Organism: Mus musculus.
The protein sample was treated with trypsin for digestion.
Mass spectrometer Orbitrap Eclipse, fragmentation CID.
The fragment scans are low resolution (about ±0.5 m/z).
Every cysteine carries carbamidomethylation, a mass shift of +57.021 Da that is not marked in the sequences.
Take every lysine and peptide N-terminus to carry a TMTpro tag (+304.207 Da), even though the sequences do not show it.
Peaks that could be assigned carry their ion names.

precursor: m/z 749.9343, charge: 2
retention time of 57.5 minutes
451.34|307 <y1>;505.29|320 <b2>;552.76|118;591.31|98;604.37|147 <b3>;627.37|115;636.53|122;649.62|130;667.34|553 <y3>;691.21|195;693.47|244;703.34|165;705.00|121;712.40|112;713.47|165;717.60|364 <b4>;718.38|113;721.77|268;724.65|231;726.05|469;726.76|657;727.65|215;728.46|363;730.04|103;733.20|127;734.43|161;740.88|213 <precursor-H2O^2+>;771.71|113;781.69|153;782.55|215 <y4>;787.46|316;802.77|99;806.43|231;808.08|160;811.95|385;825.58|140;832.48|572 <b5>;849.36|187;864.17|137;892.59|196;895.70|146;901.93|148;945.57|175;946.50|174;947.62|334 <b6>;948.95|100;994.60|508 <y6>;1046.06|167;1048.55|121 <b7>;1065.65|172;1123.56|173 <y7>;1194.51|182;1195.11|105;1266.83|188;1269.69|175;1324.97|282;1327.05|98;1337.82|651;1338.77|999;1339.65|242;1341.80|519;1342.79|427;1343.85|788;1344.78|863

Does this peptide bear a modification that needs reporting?
Yes. Reportable: formylation on S6.

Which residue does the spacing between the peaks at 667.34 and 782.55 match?
The residue mass of aspartate (D) is 115.03, which matches the gap of 115.21.

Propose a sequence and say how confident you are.
#1 AEVLDS(+27.99)TK | 85%

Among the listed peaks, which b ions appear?
b2, b3, b4, b5, b6 and b7.

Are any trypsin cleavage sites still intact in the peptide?
Count: 0.

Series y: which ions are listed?
y1, y3, y4, y6 and y7.